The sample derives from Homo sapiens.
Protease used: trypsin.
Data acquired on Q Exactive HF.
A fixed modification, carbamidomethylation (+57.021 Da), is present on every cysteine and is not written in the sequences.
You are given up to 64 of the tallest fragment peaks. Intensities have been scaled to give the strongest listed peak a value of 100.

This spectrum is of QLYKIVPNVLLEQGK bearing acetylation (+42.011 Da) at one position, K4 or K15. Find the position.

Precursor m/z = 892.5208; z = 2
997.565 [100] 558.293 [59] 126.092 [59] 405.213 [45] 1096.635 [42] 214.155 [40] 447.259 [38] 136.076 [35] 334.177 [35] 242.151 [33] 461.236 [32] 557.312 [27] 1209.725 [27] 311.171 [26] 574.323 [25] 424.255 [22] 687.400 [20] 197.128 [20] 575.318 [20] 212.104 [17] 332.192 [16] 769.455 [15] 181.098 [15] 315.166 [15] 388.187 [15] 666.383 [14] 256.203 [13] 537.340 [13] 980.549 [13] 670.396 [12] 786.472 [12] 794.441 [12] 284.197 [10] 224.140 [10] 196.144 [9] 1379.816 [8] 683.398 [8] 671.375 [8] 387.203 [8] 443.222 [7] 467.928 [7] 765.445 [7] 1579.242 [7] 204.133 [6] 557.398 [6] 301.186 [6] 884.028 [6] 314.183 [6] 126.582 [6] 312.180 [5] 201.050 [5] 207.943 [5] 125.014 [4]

y4 at 461.236, y9 at 997.565 and y10 at 1096.635 will fit K4 but will not fit K15. QLYK(ac)IVPNVLLEQGK, with K4 as the site.

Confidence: 99%
Peak identities:
- imm K(ac)-NH3, 126.092
- imm Y, 136.076
- VP internal, 197.128
- y2, 204.133
- PN internal, 212.104
- a2, 214.155
- b2-H2O, 224.140
- b2, 242.151
- K(ac)I-CO internal, 256.203
- K(ac)I internal, 284.197
- VPN internal, 311.171
- y3-H2O, 314.183
- y3-NH3, 315.166
- y3, 332.192
- YK(ac) internal, 334.177
- b3-H2O, 387.203
- b3-NH3, 388.187
- b3, 405.213
- IVPN internal, 424.255
- y4-H2O, 443.222
- LYK(ac) internal, 447.259
- y4, 461.236
- PNVLL internal, 537.340
- b4-H2O, 557.312
- b4-NH3, 558.293
- y5, 574.323
- b4, 575.318
- PNVLLE internal, 666.383
- b5-H2O, 670.396
- b5-NH3, 671.375
- y6, 687.400
- b6-H2O, 769.455
- y7, 786.472
- b8-H2O, 980.549
- y9, 997.565
- y10, 1096.635
- y11, 1209.725
- y12, 1379.816